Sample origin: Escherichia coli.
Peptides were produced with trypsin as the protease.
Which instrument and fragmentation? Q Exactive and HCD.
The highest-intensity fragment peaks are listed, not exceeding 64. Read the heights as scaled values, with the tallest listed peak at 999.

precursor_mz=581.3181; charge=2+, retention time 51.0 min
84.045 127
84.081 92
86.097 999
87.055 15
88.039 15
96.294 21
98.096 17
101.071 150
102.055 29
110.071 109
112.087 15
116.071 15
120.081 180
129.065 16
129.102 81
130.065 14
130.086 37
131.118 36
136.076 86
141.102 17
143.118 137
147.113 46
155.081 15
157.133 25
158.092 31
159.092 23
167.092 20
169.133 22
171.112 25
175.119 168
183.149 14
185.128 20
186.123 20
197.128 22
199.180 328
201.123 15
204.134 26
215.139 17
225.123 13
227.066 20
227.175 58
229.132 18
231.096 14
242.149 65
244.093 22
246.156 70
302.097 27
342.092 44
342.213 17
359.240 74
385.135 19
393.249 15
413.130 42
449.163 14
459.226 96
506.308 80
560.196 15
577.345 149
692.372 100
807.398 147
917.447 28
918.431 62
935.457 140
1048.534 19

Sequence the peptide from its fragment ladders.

The precursor ion at m/z 581.3181 carries charge 2+, so its neutral mass is 1160.622 Da.

Reading the y ions from the C-terminus, with water plus a proton (19.018) as the start:
y1 175.119: +156.101 = R
y2 246.156: +71.037 = A
y3 359.240: +113.084 = L/I
y4 506.308: +147.068 = F
y5 577.345: +71.037 = A
y6 692.372: +115.027 = D
y7 807.398: +115.026 = D
y8 935.457: +128.059 = Q
y9 1048.534: +113.077 = L/I
The whole peptide (MH+) lies 113.09 above the last y ion, matching L/I

Record: peptide LLQDDAFLAR, matched; mass 1160.619 Da, calculated. The steps do not tell L from I, so the letters chosen there are not shown by the ladders.

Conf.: confident, 99%
Fragment assignments: imm(Q-NH3) 84.045, imm(L/I) 86.097, imm(D) 88.039, imm(Q) 101.071, imm(R-NH3) 112.087, imm(F) 120.081, int. LA-CO 157.133, y1-NH3 158.092, y1 175.119, int. LA 185.128, a2 199.180, b2 227.175, y2-NH3 229.132, int. LQ 242.149, int. QD 244.093, y2 246.156, int. DDA 302.097, y3-NH3 342.213, y3 359.240, int. DDAF 449.163, y8-H2O^2 459.226, y4 506.308, y5 577.345, y6 692.372, y7 807.398, y8-H2O 917.447, y8-NH3 918.431, y8 935.457, y9 1048.534